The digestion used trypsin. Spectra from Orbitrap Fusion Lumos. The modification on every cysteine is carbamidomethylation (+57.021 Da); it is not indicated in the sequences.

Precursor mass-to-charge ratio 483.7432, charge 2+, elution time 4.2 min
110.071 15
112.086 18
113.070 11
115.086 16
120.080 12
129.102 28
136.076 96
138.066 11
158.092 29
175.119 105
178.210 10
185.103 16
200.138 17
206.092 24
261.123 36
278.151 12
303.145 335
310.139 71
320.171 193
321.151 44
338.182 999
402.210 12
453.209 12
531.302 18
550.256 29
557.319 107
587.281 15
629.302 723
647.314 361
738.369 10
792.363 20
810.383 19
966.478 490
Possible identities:
1. YRPPDYR: 99%
Molecular formula: C44H63N13O12 | Matched intensity: 90% | Precursor neutral mass: 965.472 Da | Order not shown by the fragments: none
Peaks accounted for: 112.086 R-NH3 immonium; 136.076 Y immonium; 158.092 y1-NH3+; 175.119 y1+; 303.145 b2-NH3+; 310.139 internal-PPD; 320.171 b2+; 321.151 y2-NH3+; 338.182 y2+; 402.210 y6++; 453.209 y3+; 550.256 y4+; 629.302 b5+; 647.314 y5+; 792.363 b6+; 966.478 precursor+